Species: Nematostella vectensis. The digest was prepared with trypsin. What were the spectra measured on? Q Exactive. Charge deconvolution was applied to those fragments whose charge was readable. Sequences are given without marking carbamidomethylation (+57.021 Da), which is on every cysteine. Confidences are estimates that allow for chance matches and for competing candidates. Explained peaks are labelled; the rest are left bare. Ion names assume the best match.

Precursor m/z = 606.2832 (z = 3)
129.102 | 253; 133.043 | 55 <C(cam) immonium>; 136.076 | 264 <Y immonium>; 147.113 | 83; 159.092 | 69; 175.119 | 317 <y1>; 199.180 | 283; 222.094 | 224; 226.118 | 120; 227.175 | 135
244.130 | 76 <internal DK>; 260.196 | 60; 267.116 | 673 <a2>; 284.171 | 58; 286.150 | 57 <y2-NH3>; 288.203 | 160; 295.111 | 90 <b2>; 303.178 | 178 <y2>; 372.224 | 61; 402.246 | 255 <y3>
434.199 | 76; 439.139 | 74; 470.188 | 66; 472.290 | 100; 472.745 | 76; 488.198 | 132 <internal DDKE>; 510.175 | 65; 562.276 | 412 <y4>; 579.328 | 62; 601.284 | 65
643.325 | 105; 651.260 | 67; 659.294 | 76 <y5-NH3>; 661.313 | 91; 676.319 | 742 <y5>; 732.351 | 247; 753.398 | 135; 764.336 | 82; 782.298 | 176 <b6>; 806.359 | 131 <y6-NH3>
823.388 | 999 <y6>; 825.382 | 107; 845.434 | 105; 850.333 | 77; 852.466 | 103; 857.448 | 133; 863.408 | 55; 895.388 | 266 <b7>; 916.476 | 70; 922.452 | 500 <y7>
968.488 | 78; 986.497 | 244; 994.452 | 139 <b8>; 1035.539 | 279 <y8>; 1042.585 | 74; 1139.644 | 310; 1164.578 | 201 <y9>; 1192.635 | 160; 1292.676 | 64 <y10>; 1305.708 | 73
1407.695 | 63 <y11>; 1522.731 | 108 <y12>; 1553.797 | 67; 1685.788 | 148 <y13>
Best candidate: MYDDKEIVFNCVQR (prob. 0.99)
Modified residues: only the fixed ones; Monoisotopic mass: 1815.8284 Da; Precursor mass error: -0.3 ppm; Bonds covered: 13 of 13; Protein match: Glutathione S-transferase 3, mitochondrial (NEMVEDRAFT_v1g240887, A7RV33); Species: Nematostella vectensis; Measured neutral mass: 1815.828 Da